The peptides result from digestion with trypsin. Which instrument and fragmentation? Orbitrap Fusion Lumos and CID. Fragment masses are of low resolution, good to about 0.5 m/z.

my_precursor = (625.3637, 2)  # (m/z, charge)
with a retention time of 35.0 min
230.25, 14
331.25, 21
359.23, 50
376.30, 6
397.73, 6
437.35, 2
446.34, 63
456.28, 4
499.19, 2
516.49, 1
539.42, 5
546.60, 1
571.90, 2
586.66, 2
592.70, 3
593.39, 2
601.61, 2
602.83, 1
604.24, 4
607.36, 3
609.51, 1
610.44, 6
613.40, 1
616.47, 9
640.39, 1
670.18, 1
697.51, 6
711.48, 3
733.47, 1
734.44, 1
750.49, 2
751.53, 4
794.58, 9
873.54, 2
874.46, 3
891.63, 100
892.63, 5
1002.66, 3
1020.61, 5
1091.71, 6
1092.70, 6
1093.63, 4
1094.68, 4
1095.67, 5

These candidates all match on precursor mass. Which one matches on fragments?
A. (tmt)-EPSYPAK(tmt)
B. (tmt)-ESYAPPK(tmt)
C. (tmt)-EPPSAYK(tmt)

C. Match counts for b and y ions: 8 for A, 6 for B and 13 for C.

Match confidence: very strong
Explained peaks:
| m/z | ion |
|---|---|
| 891.63 | y6 |
| 446.34 | y6^2 |
| 359.23 | b1 |
| 331.25 | a1 |
| 616.47 | prec-H2O^2 |
| 794.58 | y5 |
| 397.73 | y5^2 |
| 376.30 | y1 |
| 610.44 | y3 |
| 697.51 | y4 |
| 539.42 | y2 |
| 892.63 | y6 M+1 |
| 456.28 | b2 |
| 711.48 | b5 |
| 873.54 | y6-H2O |
| 640.39 | b4 |